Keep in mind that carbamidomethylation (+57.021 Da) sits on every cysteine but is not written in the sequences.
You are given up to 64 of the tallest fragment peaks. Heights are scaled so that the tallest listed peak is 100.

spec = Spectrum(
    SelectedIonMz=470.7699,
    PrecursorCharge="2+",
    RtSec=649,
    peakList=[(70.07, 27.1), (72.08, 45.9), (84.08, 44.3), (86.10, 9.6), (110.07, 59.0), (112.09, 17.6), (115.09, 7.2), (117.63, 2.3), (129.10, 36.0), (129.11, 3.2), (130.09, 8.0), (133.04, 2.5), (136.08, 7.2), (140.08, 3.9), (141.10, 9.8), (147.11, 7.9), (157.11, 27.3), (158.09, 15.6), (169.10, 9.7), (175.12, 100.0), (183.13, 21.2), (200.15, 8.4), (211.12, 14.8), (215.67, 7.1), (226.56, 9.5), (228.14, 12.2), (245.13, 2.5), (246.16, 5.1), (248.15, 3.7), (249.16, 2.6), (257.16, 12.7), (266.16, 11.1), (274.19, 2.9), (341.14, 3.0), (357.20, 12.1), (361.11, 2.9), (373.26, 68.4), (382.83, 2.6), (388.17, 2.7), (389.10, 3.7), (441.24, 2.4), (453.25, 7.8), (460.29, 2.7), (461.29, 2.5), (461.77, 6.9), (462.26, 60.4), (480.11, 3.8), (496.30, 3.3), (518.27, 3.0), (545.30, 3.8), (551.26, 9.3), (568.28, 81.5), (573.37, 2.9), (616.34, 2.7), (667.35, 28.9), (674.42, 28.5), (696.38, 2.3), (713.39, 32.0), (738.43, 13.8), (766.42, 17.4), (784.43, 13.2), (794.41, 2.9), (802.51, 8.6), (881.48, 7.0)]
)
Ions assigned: 70.07 is P immonium, 72.08 is V immonium, 112.09 is R-17 immonium, 129.11 is a1, 141.10 is internal AP-28, 157.11 is y1-18, 158.09 is y1-17, 169.10 is internal AP, 175.12 is y1, 200.15 is a2, 211.12 is b2-17, 228.14 is b2, 257.16 is y2-17, 274.19 is y2, 341.14 is internal PAGD, 357.20 is y7^2, 373.26 is y3, 453.25 is b5, 462.26 is precursor-17^2, 545.30 is y5, 551.26 is b6-17, 568.28 is b6, 616.34 is y6, 667.35 is b7, 696.38 is y7-17, 713.39 is y7, 738.43 is a8, 766.42 is b8, 784.43 is y8
Best hit: RAPAGDVVR (prob. 99%)
Modifications: none | Elemental formula: C39H69N15O12 | Calculated monoisotopic mass: 939.5250 Da | Precursor error: +0.2 ppm | Explained intensity: 66% | Bonds covered: 8 of 8 | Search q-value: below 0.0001 | Protein's organism: Frankia alni | Neutral mass: 939.525 Da

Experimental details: Biological source: Frankia alni ACN14a. Sample conditions: strain: ACN14a. Proteolysis was carried out with trypsin. The mass spectrometer used for acquisition was Q Exactive.